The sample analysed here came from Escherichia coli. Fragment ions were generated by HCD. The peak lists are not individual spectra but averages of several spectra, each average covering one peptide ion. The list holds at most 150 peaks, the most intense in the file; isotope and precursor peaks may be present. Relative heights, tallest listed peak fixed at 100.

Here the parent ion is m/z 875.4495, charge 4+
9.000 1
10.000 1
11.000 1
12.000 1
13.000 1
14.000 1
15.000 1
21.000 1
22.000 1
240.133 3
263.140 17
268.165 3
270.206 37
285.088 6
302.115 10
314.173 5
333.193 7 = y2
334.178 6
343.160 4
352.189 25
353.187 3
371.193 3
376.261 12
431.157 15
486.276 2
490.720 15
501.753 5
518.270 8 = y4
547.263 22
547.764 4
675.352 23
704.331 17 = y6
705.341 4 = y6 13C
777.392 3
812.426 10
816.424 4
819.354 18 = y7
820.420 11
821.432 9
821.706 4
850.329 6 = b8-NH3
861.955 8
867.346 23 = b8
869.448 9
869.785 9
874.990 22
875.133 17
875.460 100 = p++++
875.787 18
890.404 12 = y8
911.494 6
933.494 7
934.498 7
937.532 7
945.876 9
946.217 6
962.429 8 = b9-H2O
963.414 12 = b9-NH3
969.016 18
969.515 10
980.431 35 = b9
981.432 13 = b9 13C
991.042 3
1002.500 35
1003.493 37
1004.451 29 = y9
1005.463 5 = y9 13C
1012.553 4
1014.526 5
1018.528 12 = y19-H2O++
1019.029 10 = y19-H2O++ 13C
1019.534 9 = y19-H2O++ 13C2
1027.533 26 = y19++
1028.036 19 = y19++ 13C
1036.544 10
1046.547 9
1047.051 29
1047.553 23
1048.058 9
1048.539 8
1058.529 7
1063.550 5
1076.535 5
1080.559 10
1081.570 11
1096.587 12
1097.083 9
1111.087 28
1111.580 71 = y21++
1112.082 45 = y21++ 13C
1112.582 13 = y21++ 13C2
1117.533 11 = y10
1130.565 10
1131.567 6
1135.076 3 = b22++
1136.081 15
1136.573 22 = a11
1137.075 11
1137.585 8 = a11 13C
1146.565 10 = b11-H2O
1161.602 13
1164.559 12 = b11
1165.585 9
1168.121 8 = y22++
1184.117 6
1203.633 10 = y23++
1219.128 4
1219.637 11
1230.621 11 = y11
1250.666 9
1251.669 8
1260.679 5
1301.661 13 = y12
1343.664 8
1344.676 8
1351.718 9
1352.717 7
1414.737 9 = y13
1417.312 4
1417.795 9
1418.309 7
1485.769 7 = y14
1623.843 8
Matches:
- TFNC[+57.0215]GVGMIIALPAPEVDKALALLNAN[+0.9840]GENAWK | 99%
Modifications: carbamidomethylation on C4 and deamidation on N27; Monoisotopic mass: 3497.7687 Da; Cleavages seen: 17 of 32